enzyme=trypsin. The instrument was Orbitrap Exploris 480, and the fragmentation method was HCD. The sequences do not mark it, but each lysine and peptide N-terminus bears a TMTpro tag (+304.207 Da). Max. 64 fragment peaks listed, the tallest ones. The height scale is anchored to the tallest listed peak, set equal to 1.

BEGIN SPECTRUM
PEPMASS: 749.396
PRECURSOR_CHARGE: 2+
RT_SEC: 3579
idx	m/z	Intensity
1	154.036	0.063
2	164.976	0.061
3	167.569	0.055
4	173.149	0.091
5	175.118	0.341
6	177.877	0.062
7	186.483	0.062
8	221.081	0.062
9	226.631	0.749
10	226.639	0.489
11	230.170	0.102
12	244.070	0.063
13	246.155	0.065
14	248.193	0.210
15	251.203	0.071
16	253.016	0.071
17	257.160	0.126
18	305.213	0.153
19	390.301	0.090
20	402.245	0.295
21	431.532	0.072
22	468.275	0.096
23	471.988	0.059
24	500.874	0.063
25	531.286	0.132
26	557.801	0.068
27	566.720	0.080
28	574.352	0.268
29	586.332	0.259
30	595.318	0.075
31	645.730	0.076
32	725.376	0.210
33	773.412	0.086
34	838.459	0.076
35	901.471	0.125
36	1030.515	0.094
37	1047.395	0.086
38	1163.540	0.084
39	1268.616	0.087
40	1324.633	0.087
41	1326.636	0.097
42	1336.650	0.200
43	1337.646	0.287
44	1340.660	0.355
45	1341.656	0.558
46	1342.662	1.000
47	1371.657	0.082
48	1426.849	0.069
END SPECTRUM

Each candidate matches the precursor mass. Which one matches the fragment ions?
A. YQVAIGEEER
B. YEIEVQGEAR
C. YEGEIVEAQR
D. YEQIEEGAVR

Option D: YEQIEEGAVR. Matched b and y ions stand at 3 for A, 5 for B, 4 for C and 9 for D.

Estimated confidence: 0.99
Matched peaks: {"175.118": "y1", "402.245": "y4", "725.376": "b3", "305.213": "cleaved tag", "531.286": "y5", "257.160": "y2-17", "901.471": "y8", "468.275": "b1", "1030.515": "y9", "773.412": "y7", "838.459": "b4"}